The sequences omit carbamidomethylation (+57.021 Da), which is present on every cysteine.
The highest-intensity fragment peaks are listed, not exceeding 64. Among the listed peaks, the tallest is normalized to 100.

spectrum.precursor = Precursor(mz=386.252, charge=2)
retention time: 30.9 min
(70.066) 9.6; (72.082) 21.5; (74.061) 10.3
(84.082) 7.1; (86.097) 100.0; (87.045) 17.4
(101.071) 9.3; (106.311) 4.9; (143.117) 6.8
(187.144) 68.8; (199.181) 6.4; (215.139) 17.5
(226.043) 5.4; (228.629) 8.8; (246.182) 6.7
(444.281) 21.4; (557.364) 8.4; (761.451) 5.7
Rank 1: TLLPTVK, 98%
PTMs: none; Intensity explained: 81%; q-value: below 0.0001; Residues the ladder does not order: T1-L2, P4-T5, V6-K7
Annotation:
(70.066) 9.6 <immonium P>; (72.082) 21.5 <immonium V>; (74.061) 10.3 <a1>
(84.082) 7.1 <immonium K-NH3>; (86.097) 100.0 <immonium L/I>; (87.045) 17.4 <n/a>
(101.071) 9.3 <n/a>; (106.311) 4.9 <n/a>; (143.117) 6.8 <n/a>
(187.144) 68.8 <a2>; (199.181) 6.4 <n/a>; (215.139) 17.5 <b2>
(226.043) 5.4 <n/a>; (228.629) 8.8 <n/a>; (246.182) 6.7 <y2>
(444.281) 21.4 <y4>; (557.364) 8.4 <y5>; (761.451) 5.7 <n/a>

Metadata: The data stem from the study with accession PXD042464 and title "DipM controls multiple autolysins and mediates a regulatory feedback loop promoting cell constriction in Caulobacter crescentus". Derived from Caulobacter vibrioides. Digestion of the proteins employed trypsin. Peptides were fragmented with HCD and the spectra were recorded on Q Exactive Plus.